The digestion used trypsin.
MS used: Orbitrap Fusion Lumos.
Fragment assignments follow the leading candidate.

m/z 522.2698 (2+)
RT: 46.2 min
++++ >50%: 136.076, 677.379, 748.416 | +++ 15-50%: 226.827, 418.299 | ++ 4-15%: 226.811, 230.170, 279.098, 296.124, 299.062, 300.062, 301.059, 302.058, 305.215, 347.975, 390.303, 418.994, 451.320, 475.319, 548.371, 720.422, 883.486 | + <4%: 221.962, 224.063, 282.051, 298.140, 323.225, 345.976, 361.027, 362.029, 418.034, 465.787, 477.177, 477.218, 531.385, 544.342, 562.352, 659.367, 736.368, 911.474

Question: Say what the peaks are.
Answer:
296.124  y2
418.299  b1
475.319  b2
562.352  b3
677.379  b4
748.416  b5
911.474  b6
279.098  y2-17
544.342  b3-18
659.367  b4-18
390.303  a1
720.422  a5
883.486  a6
136.076  imm Y
305.215  intact tag

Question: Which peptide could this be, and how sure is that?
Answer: (+304.21)-IGSDAYN
Reliability: confident
Runners-up: -

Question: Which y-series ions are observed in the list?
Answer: y2.

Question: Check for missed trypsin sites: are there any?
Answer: Zero missed sites.

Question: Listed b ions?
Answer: b1, b2, b3, b4, b5 and b6.